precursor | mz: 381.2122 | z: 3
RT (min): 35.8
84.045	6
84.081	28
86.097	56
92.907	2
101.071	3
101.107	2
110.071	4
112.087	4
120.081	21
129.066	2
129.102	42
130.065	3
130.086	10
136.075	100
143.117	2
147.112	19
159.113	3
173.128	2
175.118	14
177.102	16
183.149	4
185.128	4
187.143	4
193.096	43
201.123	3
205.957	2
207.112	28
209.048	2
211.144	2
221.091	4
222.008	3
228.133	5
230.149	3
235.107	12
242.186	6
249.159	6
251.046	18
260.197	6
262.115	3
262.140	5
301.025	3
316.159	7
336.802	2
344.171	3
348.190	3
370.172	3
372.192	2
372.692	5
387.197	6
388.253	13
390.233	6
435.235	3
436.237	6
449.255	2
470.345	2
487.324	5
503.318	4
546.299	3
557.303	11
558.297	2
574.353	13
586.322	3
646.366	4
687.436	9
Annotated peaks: 147.112 -> y1 +K, 262.140 -> y2 +D, 390.233 -> y3 +K, 503.318 -> y4 +L, 574.353 -> y5 +A, 687.436 -> y6 +L, 221.091 -> b2 +GY, 129.102 -> y1-H2O, 130.086 -> y1-NH3, 193.096 -> a2, 185.128 -> internal-LA, 207.112 -> internal-YA-CO, 235.107 -> internal-YA, 242.186 -> internal-LK, 348.190 -> internal-AYL, 84.081 -> Imm-K-NH3, 86.097 -> Imm-L/I, 101.107 -> Imm-K, 136.075 -> Imm-Y
ID: GYAYLALKDK
How sure: 99%
Not ruled out: -
Modifications: none
Calculated mass: 1140.6179 Da
Explained intensity: 63%
Species: Nitrospira moscoviensis
Observed mass: 1140.615 Da

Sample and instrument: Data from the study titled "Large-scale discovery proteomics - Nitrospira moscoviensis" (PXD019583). In terms of species, the sample is from Nitrospira moscoviensis. Proteolysis: trypsin. The instrument used was Q Exactive.